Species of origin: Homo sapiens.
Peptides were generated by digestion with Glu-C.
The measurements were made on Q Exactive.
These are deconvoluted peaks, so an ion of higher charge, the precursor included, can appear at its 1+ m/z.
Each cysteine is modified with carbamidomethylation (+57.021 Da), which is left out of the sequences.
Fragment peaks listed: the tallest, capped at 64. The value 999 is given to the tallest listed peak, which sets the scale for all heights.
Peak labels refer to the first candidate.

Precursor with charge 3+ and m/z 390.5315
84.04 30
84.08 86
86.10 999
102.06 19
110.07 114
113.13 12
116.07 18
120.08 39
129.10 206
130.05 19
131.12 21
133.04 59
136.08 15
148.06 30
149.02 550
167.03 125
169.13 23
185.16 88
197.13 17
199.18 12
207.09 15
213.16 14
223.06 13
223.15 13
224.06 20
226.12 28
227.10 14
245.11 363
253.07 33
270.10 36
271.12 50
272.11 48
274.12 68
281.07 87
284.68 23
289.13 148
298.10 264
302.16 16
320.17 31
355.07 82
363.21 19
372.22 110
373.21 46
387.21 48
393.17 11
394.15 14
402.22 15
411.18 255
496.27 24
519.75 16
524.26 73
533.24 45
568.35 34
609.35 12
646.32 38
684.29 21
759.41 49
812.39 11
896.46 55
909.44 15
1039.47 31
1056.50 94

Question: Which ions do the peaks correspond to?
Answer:
immonium E-18: 84.04
immonium K-17: 84.08
immonium L/I: 86.10
immonium E: 102.06
immonium H: 110.07
y1-18: 130.05
immonium C(cam): 133.04
y1: 148.06
y2-18: 227.10
y2: 245.11
internal-CH-28: 270.10
b2: 274.12
internal-CK: 289.13
internal-CH: 298.10
y3: 373.21
internal-LLC: 387.21
b3-18: 393.17
internal-LCK: 402.22
b3: 411.18
a4: 496.27
y8-18^2+: 519.75
b4: 524.26
y4: 533.24
y5: 646.32
y6: 759.41
y7: 896.46
y8-17: 1039.47
y8: 1056.50

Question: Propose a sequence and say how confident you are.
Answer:
1) ICHLLCKPE - 0.99

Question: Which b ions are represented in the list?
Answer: b2, b3 and b4.

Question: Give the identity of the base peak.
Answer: For m/z 86.10, the assignment is immonium L/I: the immonium ion of leucine or isoleucine.